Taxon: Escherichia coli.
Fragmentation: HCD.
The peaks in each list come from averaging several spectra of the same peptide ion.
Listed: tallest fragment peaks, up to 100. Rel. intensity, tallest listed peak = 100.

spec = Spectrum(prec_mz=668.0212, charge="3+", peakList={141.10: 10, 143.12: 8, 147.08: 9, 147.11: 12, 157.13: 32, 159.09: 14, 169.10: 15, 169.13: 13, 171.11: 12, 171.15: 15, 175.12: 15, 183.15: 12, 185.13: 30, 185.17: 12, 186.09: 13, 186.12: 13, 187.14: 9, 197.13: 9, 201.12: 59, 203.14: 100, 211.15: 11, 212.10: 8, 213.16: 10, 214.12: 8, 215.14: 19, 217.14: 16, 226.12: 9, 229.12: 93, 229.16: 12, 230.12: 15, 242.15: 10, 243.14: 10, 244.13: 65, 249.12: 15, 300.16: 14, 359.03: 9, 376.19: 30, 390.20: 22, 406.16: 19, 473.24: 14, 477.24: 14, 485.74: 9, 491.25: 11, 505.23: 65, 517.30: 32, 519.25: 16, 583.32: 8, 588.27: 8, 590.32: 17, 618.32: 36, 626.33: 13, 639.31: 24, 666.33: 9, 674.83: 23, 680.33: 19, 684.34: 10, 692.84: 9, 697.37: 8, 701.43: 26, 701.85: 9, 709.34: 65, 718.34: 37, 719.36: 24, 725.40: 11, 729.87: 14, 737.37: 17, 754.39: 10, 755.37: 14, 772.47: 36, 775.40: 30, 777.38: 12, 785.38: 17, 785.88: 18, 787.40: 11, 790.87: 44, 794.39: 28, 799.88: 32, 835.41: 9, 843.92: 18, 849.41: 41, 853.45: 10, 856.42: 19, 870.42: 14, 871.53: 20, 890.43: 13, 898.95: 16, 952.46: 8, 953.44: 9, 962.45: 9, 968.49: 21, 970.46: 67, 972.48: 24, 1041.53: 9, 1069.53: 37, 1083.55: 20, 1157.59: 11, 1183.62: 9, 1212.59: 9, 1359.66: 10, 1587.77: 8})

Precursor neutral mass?
Taking the proton mass 1.00728 off the m/z and then multiplying by 3 gives 2001.042 Da.

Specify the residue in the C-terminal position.
L/I = leucine or isoleucine.

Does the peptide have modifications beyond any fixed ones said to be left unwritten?
Yes; deamidation on N7.

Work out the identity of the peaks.
203.14 [y2], 229.12 [b2], 376.19 [b3], 505.23 [b4], 618.32 [b5], 962.45 [b9], 666.33 [b13(2+)], 701.85 [b14(2+)], 737.37 [b15(2+)], 1587.77 [b16], 794.39 [b16(2+)], 843.92 [b17(2+)], 185.13 [y2-H2O], 692.84 [b14-H2O(2+)], 785.38 [b16-H2O(2+)], 785.88 [b16-NH3(2+)], 835.41 [b17-NH3(2+)], 201.12 [a2], 477.24 [a4], 590.32 [a5], 212.10 [int SAA-H2O], 230.12 [int SAA], 390.20 [int FEI], 406.16 [int EFE], 491.25 [int FEIT], 519.25 [int EFEI]

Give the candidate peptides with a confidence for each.
VEFEITN[Deamidated]GAKGPSAANVIAL - confident

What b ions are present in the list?
b2, b3, b4, b5, b9, b13, b14, b15, b16 and b17.